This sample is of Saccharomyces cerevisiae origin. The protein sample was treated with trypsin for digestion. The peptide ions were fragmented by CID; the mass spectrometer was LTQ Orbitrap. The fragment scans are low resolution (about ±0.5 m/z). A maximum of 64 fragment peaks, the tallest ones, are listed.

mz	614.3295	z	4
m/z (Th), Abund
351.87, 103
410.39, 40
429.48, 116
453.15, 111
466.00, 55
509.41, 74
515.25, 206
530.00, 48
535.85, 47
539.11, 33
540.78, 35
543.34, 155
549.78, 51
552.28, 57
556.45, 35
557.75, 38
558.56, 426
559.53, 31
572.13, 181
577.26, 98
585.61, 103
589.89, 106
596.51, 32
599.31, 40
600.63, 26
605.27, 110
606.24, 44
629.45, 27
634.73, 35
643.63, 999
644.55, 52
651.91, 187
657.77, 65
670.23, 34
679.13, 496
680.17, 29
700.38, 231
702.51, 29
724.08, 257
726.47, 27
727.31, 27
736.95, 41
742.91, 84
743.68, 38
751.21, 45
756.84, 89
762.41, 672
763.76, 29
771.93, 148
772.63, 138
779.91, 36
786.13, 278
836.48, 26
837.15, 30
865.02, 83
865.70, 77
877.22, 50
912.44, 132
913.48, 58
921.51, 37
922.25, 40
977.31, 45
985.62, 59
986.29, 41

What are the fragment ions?
702.51 [y6]; 351.87 [y6 2+]; 643.63 [y12 2+]; 429.48 [y12 3+]; 679.13 [y13 2+]; 453.15 [y13 3+]; 771.93 [y14 2+]; 515.25 [y14 3+]; 836.48 [y15 2+]; 865.02 [y16 2+]; 921.51 [y17 2+]; 985.62 [y18 2+]; 700.38 [y19 3+]; 724.08 [y20 3+]; 762.41 [y21 3+]; 786.13 [y22 3+]; 726.47 [b7]; 585.61 [b11 2+]

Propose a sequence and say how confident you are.
VADAKQLGEWAGLGKIDREGNAR (99%)

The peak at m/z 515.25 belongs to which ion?
The ion observed at m/z 515.25 is y14 3+. It represents the last 14 residues (WAGLGKIDREGNAR), charge 3+.